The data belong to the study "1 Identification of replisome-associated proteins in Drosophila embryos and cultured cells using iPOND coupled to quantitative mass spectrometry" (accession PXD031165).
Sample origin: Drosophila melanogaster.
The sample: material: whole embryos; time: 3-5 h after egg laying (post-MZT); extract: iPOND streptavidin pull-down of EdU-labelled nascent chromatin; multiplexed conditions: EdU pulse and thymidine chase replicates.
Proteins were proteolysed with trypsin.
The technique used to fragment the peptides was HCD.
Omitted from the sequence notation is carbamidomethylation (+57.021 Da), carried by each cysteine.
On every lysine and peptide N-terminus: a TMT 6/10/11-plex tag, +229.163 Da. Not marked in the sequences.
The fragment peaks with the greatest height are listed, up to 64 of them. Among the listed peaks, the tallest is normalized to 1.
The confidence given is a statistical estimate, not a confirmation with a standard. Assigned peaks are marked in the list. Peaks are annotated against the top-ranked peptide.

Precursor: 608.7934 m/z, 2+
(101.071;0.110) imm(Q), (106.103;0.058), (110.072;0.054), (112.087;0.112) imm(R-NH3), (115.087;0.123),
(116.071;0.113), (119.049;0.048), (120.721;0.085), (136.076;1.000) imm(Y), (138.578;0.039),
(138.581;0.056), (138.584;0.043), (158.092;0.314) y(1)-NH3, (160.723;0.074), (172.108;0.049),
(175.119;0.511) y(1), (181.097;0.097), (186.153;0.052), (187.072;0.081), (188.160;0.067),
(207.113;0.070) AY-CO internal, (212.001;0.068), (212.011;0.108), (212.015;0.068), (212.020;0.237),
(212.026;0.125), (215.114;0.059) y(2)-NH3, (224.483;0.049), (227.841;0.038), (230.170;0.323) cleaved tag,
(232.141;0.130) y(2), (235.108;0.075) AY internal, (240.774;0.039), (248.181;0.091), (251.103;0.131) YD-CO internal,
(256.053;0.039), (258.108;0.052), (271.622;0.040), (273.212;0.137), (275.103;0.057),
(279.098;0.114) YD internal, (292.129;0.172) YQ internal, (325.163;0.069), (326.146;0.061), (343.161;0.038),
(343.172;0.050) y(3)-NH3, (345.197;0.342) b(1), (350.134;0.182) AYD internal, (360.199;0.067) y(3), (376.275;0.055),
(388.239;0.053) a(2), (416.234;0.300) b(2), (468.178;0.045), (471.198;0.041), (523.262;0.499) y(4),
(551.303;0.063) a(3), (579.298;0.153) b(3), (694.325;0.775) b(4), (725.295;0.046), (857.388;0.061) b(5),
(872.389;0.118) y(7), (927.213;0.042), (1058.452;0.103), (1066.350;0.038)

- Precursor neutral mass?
  First m/z − 1.00728, then × 2: 1215.572 Da.

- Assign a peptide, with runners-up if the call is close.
  DAYDYQGR
Confidence: 99%

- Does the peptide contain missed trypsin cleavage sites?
  There are none.

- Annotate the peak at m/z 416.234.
  The annotation at m/z 416.234 is b(2), which stands for the first 2 residues (DA), charge 1+.

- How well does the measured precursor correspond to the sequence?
  Compared with the calculated m/z (608.7934), the error amounts to 0.0 ppm.